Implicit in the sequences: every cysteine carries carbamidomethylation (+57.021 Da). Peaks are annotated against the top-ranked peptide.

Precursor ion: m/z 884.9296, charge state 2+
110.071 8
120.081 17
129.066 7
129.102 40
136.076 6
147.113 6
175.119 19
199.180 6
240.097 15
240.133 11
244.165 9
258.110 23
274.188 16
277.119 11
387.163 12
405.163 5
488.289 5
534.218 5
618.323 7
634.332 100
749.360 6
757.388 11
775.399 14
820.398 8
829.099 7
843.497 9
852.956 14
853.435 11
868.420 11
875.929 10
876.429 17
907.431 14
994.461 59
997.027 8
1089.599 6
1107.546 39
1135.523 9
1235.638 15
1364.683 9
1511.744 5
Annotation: 120.081 Imm-F | 129.066 int GA | 175.119 y(1) | 240.097 b(2)-H2O | 258.110 b(2) | 277.119 int FE | 387.163 b(3)-H2O | 534.218 b(4) | 618.323 y(12)^2 | 634.332 y(6) | 749.360 y(7) | 757.388 b(6)-H2O | 775.399 b(6) | 820.398 y(8) | 875.929 precursor-H2O^2 | 876.429 precursor-H2O^2 iso1 | 907.431 y(9) | 994.461 y(10) | 1107.546 y(11) | 1135.523 b(10) | 1235.638 y(12) | 1364.683 y(13) | 1511.744 y(14)
Assignment: EQFEKISSADPSGAFR (confident)
Modifications: none
Calculated mass: 1767.8428 Da
Intensity explained: 71%
Bond coverage: 10 of 15
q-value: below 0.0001
Order not shown by the fragments: E1-Q2, P11-F15

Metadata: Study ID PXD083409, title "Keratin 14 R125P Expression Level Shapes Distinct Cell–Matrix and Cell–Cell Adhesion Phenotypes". The analysed material came from Homo sapiens. The protease used was trypsin. Data acquired on Q Exactive HF.